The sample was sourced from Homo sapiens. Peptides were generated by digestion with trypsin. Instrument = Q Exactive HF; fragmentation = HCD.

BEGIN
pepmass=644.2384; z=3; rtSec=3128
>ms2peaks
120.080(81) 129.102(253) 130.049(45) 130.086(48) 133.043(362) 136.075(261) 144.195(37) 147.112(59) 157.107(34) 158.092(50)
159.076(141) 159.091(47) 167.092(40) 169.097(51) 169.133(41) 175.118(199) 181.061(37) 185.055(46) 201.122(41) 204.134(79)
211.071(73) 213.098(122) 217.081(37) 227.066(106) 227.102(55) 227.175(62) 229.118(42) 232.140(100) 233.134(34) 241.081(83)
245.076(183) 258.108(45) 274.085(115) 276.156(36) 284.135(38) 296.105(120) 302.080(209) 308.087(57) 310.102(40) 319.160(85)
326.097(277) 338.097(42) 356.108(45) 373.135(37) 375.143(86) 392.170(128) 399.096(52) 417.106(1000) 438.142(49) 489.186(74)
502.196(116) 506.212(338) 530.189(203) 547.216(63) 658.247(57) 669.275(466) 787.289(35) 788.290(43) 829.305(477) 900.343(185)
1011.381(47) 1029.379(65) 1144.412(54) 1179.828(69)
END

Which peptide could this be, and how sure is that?
(+26)-DC(cam)DLQEDEAC(cam)YNC(cam)GR
Estimated confidence: 90%

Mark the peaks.
mz,ion
175.12,y1
232.14,y2
392.17,y3
506.21,y4
669.28,y5
829.31,y6
900.34,y7
1029.38,y8
1144.41,y9
302.08,b2
417.11,b3
530.19,b4
658.25,b5
787.29,b6
157.11,y1-H2O
158.09,y1-NH3
375.14,y3-NH3
489.19,y4-NH3
1011.38,y8-H2O
399.10,b3-H2O
274.09,a2
502.20,a4
201.12,internal DL-CO
217.08,internal ED-CO
227.07,internal ED-H2O
229.12,internal DL
245.08,internal ED
258.11,internal QE
373.14,internal QED
438.14,internal C(cam)YN
133.04,imm(C(cam))
136.08,imm(Y)

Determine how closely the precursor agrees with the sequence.
m/z calculated: 644.2382. Resulting error: +0.3 ppm.

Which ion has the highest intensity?
At m/z 417.106: b3, corresponding to the first 3 residues (DCD), charge 1+.